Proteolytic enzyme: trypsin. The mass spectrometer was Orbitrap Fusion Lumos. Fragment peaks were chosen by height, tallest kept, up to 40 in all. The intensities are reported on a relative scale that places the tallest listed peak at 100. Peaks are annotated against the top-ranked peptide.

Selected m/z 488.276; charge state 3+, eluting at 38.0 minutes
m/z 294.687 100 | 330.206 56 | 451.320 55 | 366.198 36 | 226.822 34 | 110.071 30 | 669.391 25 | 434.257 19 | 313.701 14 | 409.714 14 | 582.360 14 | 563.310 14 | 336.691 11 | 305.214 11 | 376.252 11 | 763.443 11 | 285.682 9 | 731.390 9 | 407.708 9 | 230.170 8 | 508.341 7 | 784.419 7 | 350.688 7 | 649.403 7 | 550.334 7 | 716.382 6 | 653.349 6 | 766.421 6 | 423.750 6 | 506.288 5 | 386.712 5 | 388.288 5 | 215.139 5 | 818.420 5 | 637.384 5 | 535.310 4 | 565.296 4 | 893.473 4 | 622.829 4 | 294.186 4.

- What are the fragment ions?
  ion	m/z
y4	550.334
y5	649.403
y6	763.443
b2	506.288
b3	563.310
b4^2	350.688
b5^2	407.708
a3	535.310
imm H	110.071
intact tag	305.214

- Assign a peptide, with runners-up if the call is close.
  [+304.2071]-SNGHNVVIYR
Match probability: 95%

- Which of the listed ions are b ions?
  b2, b3, b4 and b5.

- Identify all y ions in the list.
  y4, y5 and y6.

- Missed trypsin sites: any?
  No site was missed.